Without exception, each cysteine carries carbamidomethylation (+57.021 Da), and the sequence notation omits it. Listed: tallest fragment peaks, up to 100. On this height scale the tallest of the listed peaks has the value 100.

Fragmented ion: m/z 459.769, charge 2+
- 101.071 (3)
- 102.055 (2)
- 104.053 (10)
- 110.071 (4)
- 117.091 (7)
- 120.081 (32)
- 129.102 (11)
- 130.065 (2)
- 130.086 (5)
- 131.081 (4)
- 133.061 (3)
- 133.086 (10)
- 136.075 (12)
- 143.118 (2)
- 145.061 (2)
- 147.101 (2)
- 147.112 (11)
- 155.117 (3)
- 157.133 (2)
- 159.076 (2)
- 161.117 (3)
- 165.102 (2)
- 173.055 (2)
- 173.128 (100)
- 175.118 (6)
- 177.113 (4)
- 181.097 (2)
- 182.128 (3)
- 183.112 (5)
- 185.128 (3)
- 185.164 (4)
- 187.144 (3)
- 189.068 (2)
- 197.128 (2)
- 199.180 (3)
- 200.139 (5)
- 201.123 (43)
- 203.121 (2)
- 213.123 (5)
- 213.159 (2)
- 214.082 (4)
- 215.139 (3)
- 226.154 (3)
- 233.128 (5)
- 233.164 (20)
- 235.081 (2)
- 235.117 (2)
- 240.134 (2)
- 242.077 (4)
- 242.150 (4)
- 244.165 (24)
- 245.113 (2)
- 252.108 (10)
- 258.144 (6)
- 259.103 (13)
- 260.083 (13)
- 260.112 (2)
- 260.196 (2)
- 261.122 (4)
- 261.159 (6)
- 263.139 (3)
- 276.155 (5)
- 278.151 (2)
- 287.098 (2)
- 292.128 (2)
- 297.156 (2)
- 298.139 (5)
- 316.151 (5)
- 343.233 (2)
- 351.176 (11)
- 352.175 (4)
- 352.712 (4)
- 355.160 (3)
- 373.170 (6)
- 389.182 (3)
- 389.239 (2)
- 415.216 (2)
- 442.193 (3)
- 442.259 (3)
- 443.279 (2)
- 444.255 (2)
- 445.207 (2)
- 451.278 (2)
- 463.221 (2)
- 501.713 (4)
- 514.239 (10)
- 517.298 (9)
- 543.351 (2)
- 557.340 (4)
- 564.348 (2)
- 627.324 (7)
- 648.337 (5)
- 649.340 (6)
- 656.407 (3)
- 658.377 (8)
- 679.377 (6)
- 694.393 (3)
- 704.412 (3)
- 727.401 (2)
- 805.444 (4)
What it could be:
1) LFDSIVPK (0.99)
Formula: C44H71N9O12
Monoisotopic mass: 917.5222 Da
Matched intensity: 21%
Precursor neutral mass: 917.523 Da
Fragment matches: {"y1": 147.11, "y2": 244.17, "y3": 343.23, "y5": 543.35, "y6": 658.38, "y7": 805.44, "b2": 261.16, "b4": 463.22, "y1-H2O": 129.10, "y1-NH3": 130.09, "y2-H2O": 226.15, "b4-H2O": 445.21, "a2": 233.16, "F immonium": 120.08}
Probable second peptide in the scan: NHVYLVMGAIEK/3 at m/z 458.58, with b2 252.11, y2 276.16, b3 351.18, y3 389.24, b4 514.24, y5 517.30, b5 627.32, y6 648.34

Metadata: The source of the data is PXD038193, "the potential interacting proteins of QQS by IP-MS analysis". The biological source of the sample is Arabidopsis thaliana. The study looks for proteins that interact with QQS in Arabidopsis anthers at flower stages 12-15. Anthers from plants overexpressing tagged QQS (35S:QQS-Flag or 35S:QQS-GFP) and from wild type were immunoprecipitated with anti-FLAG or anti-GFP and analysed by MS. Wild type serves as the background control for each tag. Recorded for this sample: material: anthers; time: flower stage 12-15; genotype: QQS overexpression (35S:QQS-GFP); extract: anti-GFP immunoprecipitation. Enzyme used for proteolysis: trypsin. Spectra from LTQ, fragmentation method HCD.